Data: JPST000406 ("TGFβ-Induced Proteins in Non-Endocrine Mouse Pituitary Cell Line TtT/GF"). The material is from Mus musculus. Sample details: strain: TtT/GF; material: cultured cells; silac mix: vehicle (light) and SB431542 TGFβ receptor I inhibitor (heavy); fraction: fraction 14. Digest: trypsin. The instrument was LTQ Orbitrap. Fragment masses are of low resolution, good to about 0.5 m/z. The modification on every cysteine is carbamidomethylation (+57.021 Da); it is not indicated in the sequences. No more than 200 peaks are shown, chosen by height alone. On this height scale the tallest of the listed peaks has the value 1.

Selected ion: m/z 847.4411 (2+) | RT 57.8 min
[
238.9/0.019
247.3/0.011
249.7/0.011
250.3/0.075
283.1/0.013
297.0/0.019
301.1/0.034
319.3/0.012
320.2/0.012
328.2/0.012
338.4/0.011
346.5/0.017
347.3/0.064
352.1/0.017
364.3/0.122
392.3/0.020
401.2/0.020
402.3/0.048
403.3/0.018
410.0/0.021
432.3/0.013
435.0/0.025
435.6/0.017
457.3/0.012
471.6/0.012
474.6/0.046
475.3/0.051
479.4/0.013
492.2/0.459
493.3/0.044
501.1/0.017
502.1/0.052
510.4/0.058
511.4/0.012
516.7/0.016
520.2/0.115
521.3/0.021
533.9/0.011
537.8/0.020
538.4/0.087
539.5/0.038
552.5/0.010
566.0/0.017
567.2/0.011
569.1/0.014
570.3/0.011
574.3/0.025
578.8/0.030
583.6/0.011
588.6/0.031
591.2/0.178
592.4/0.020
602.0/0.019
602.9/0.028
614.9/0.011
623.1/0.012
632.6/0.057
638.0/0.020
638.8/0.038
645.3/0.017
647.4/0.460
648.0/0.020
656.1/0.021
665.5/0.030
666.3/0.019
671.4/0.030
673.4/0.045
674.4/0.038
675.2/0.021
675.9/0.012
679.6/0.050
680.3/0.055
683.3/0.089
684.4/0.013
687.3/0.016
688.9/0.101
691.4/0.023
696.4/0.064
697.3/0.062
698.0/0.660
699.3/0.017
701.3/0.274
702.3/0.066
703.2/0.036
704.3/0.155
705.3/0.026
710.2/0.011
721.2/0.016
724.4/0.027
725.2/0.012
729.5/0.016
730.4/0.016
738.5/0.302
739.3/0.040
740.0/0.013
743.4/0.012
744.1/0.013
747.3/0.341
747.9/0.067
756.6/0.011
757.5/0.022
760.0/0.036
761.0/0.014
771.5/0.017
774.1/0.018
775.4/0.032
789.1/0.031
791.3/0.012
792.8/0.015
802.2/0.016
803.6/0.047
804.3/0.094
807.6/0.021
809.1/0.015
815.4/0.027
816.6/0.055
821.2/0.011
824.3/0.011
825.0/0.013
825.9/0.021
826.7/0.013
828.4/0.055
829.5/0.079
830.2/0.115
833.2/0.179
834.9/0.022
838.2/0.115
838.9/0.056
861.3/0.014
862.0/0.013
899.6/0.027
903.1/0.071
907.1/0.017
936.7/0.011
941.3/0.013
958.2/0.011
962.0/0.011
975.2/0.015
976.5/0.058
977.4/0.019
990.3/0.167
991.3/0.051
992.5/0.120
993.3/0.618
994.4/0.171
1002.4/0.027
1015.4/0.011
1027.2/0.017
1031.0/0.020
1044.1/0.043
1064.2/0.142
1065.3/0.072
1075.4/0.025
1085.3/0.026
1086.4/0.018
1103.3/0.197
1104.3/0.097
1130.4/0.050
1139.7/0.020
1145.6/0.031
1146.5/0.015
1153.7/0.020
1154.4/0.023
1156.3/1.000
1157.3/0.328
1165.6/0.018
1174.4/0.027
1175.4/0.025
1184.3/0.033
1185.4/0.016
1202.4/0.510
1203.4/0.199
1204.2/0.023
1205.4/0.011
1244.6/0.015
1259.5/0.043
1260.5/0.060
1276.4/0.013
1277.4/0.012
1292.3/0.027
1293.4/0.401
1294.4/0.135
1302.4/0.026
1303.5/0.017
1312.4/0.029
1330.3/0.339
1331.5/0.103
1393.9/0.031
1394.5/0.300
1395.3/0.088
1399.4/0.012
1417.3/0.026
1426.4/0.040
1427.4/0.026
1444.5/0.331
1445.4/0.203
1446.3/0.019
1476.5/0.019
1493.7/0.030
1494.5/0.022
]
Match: SLVTHYCELVGANPK[+6.0201]
Chance of being right: 0.99
Mods: a heavy SILAC label on K15
Elemental formula: C68[13C]6H118N20O23S
Calculated mass: 1692.8601 Da
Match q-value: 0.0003
Species: Mus musculus
Neutral mass: 1692.868 Da
Order taken from the database: P14-K15
Ions assigned:
m/z 364.3: y3
m/z 435.0: y4
m/z 492.2: y5
m/z 591.2: y6
m/z 704.3: y7
m/z 833.2: y8
m/z 993.3: y9
m/z 1156.3: y10
m/z 1293.4: y11
m/z 647.4: y11²⁺
m/z 1394.5: y12
m/z 698.0: y12²⁺
m/z 1493.7: y13
m/z 747.3: y13²⁺
m/z 804.3: y14²⁺
m/z 401.2: b4
m/z 701.3: b6
m/z 990.3: b8
m/z 1103.3: b9
m/z 1202.4: b10
m/z 1259.5: b11
m/z 1330.3: b12
m/z 1444.5: b13
m/z 815.4: y8-H2O
m/z 688.9: y12-H2O²⁺
m/z 520.2: b5-H2O
m/z 683.3: b6-H2O
m/z 1085.3: b9-H2O
m/z 1184.3: b10-H2O
m/z 1312.4: b12-H2O
m/z 1426.4: b13-H2O
m/z 838.2: precursor-H2O²⁺
m/z 493.3: y5 isotope
m/z 521.3: b5-H2O isotope
m/z 592.4: y6 isotope
m/z 684.4: b6-H2O isotope
m/z 702.3: b6 isotope
m/z 705.3: y7 isotope
m/z 991.3: b8 isotope
m/z 994.4: y9 isotope
m/z 1086.4: b9-H2O isotope
m/z 1104.3: b9 isotope
m/z 1157.3: y10 isotope
m/z 1185.4: b10-H2O isotope
m/z 1203.4: b10 isotope
m/z 1294.4: y11 isotope
m/z 1331.5: b12 isotope
m/z 1395.3: y12 isotope
m/z 1445.4: b13 isotope
m/z 1494.5: y13 isotope